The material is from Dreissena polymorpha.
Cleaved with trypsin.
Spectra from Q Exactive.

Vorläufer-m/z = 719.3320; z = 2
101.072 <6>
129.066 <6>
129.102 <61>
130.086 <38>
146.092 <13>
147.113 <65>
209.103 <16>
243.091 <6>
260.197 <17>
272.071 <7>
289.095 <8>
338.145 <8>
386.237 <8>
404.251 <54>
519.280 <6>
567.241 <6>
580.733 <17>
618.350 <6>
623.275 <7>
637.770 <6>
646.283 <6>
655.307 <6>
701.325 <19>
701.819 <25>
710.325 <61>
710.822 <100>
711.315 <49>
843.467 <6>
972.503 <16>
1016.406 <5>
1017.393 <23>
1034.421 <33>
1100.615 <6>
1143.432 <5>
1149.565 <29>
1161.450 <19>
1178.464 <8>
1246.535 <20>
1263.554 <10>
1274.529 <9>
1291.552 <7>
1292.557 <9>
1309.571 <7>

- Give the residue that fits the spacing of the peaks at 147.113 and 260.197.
  The peaks are 113.084 apart, matching leucine or isoleucine (L/I) with residue mass 113.084.

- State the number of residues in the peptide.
  Residue count: 12.

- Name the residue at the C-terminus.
  That is lysine (K).

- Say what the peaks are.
  y1 +K = 147.113, y2 +L = 260.197, y4 +GS = 404.251, y5 +D = 519.280, y6 +V = 618.350, y10 = 1149.565, y11 2+ +C[+57.0215] = 655.307, b2 +QC[+57.0215] = 289.095, b8 = 1034.421, b10 +GS = 1178.464, b11 +L = 1291.552, b11 2+ = 646.283, y1-H2O = 129.102, y1-NH3 = 130.086, y4-H2O = 386.237, y11-NH3 = 1292.557, b2-NH3 = 272.071, b8-H2O = 1016.406, b8-NH3 = 1017.393, b10-NH3 = 1161.450, b10-H2O 2+ = 580.733, b11-NH3 = 1274.529, b11-NH3 2+ = 637.770, a1 = 101.072, a11 = 1263.554, parent-H2O 2+ = 710.325, parent-NH3 2+ = 710.822

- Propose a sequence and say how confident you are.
  QC[+57.0215]TC[+57.0215]NRVDGSLK
Confidence in the match: very strong
Could also be: none in contention

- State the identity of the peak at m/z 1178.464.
  For m/z 1178.464, the assignment is b10: the first 10 residues (QCTCNRVDGS), charge 1+.